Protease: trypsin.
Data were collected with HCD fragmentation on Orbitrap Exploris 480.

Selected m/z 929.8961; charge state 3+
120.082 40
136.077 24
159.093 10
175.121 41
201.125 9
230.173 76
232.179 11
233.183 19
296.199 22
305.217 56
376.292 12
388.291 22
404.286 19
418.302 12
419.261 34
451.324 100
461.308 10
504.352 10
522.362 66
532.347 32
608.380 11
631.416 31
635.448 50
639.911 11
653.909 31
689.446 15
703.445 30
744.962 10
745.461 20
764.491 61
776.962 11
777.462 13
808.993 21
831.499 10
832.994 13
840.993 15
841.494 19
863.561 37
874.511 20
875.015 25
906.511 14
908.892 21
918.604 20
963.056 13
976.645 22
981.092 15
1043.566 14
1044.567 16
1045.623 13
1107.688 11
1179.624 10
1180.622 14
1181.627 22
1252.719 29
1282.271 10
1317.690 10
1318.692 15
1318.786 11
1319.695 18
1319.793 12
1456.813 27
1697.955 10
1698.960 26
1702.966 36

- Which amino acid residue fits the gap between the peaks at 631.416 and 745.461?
  Here the gap is 114.045, a match for asparagine (N) with its residue mass of 114.043.

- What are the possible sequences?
  1. (tmtpro)-NLVNK(tmtpro)EVM(ox)QMLVELAK(tmtpro) | 90%

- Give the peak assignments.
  {"tag ion": 305.22, "b1": 419.26, "y1": 451.32, "a2": 504.35, "y2": 522.36, "b2": 532.35, "b3": 631.42, "y3": 635.45, "b6++": 653.91, "b7++": 703.45, "b4": 745.46, "y4": 764.49, "b8++": 776.96, "b8++ isotope": 777.46, "b9++": 840.99, "b9++ isotope": 841.49, "y5": 863.56, "b10++": 906.51, "b11++": 963.06, "y6": 976.65, "y7": 1107.69, "y9-CH4SO": 1318.79, "y9-CH4SO isotope": 1319.79}

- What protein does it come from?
  Glucose-6-phosphate isomerase (Gpi, P06745), residues 58 to 73; number of other genes with the same peptide: 1.

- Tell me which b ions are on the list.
  b1, b2, b3, b4, b6, b7, b8, b9, b10 and b11.

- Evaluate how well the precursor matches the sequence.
  Compared with the calculated m/z (929.8813), the error amounts to +15.9 ppm.